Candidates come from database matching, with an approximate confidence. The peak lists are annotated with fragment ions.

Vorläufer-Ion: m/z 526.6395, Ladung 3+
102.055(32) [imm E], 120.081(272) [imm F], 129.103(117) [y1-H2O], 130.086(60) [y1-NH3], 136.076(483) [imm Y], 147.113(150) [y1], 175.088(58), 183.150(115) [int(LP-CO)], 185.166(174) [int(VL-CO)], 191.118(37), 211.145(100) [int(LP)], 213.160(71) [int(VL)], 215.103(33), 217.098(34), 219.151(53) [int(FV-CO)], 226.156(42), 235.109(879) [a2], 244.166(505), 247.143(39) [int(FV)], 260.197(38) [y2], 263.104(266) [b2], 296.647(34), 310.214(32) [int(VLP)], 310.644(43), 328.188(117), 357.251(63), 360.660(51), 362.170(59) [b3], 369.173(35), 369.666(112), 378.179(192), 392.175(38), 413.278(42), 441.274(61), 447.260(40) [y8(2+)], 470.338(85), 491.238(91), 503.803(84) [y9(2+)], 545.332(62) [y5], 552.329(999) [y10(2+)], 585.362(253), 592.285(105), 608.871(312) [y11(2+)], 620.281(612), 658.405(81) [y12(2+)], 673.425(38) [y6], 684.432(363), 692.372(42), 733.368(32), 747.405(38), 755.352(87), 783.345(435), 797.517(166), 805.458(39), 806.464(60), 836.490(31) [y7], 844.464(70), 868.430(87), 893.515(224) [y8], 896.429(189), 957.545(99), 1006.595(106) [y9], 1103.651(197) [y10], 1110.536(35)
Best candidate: DFVLPLGYKGEVIK
Assignment confidence: confident, 99%
Modifications: none | Formula: C76H120N16O20 | Calculated mass: 1576.8865 Da | Error: +6.4 ppm | Share of listed intensity explained: 54% | Bond coverage: 10 of 13 | Species: Nitratidesulfovibrio vulgaris | Precursor neutral mass: 1576.897 Da | Stretches of unproven order: D1-F2, G10-V12
Probable co-eluting peptide: YRGNEYLVDLLPK/3 at m/z 527.29, with 244.166 (y2), 357.251 (y3), 470.338 (y4), 491.238 (b4), 585.362 (y5), 620.281 (b5), 684.432 (y6), 783.345 (b6), 797.517 (y7), 896.429 (b7)

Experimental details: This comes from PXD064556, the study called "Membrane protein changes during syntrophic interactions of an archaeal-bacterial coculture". The study's record names Nitratidesulfovibrio vulgaris str. Hildenborough and Methanococcus maripaludis S2. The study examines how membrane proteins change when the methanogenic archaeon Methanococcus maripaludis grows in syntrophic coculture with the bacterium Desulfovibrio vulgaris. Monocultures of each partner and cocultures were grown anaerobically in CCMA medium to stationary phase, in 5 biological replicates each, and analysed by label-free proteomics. Digestion was done with trypsin. The fragmentation method was HCD, and the measurements were made on Orbitrap Exploris 480.